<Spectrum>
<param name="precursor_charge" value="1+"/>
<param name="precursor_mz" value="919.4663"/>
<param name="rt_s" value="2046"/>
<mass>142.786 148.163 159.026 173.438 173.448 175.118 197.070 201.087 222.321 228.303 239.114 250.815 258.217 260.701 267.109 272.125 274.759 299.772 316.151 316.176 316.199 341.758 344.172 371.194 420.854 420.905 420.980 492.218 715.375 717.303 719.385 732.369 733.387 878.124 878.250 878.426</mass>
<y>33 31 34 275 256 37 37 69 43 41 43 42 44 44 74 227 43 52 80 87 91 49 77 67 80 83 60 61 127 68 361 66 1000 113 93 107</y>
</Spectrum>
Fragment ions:
m/z 719.385: y6
m/z 201.087: b2 +AE
m/z 272.125: b3 +A
m/z 371.194: b4 +V
m/z 715.375: b7 +STR
Call: AEAVSTRW
Estimated probability: 0.95
Chemical formula: C40H62N12O13; Precursor error: +3.4 ppm; Observed mass: 918.459 Da; Order not shown by the fragments: A1-E2, S5-R7

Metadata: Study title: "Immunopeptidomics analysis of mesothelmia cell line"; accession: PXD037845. Species sampled: Homo sapiens. Enzyme: none (no digestion step). MS instrument: Orbitrap Fusion.